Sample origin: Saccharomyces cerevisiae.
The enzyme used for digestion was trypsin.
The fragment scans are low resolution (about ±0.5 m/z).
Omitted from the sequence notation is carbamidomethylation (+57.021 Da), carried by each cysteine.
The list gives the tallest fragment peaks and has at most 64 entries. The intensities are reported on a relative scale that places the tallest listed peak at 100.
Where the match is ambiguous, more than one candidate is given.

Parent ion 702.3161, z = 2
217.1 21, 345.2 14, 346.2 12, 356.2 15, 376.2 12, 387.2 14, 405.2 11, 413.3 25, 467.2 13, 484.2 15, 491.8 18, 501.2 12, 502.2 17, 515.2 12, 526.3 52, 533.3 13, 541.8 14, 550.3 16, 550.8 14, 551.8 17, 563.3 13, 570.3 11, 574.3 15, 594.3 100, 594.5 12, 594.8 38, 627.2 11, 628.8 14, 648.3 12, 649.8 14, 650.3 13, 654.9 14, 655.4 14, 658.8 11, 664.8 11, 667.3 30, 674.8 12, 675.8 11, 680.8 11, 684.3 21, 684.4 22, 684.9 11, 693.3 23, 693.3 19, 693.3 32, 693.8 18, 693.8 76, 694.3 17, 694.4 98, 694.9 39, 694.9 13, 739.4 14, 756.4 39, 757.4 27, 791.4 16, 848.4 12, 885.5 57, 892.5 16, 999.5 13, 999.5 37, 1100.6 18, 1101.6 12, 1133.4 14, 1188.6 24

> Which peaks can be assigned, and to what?
ion	m/z
y10²⁺	594.3
y7	885.5
y4	526.3
y6	756.4
y8	999.5
parent-H2O²⁺	693.3
y3	413.3
b2	217.1
y9	1100.6
b5-NH3	502.2
b4-H2O	387.2
y5	655.4
y6-NH3	739.4
y9²⁺	550.8
b6	648.3
y9 isotope	1101.6
b5-H2O	501.2
y11²⁺	658.8
b4	405.2

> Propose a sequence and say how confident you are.
SESTNETEIHEK (confidence 0.99)